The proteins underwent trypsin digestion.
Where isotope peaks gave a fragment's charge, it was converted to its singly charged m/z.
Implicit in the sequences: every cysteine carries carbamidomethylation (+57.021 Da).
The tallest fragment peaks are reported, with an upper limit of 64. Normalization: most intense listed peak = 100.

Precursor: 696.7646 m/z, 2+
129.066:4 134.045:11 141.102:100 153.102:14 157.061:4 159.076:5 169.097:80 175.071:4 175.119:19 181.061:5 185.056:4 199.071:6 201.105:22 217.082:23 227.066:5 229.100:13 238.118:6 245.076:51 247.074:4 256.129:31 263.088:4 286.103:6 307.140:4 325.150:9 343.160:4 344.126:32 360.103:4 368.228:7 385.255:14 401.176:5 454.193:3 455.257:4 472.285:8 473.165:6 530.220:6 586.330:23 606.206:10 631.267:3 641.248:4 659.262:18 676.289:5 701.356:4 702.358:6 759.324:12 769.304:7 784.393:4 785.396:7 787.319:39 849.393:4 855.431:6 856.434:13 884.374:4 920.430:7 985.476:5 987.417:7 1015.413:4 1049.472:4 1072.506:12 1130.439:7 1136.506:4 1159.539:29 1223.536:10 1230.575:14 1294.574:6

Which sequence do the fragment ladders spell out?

Taking the precursor at m/z 696.7646 with its charge of 2+, we get a neutral mass of 1391.515 Da.

y series, C-terminal end first, starting from the mass of water plus a proton (19.018):
y1 134.045: +115.027 = D
y2 263.088: +129.043 = E
y ion 606.206: +343.118 = a stretch of undetermined residues
Delta (MH+ - last y): 786.32 = a stretch of undetermined residues

Series: b; read from: N-terminus; start: a proton (1.007):
b ion 401.176: +400.169 = a stretch of undetermined residues
b ion 530.220: +129.044 = E
b ion 659.262: +129.042 = E
b ion 787.319: +128.057 = Q
b ion 884.374: +97.055 = P
b ion 1015.413: +131.039 = M
b ion 1130.439: +115.026 = D
Going from the last b ion to the whole peptide (MH+ minus water): 244.07 = tentatively D + E, or M(+15.99) + P, order unknown

Putting the steps together: [gap 400.169]EEQPMDED. This is not a full sequence.

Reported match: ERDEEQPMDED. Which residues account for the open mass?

Gap 400.169 -> ERD (400.171)
The whole peptide comes to 1391.515 Da, against 1391.515 measured.

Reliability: 0.99
Peaks accounted for: 134.045 is y1 | 245.076 is y2-H2O | 263.088 is y2 | 344.126 is internal PMD | 360.103 is y3-H2O | 401.176 is b3 | 530.220 is b4 | 606.206 is y5 | 631.267 is a5 | 641.248 is b5-H2O | 659.262 is b5 | 759.324 is a6 | 769.304 is b6-H2O | 787.319 is b6 | 884.374 is b7 | 987.417 is a8 | 1015.413 is b8 | 1130.439 is b9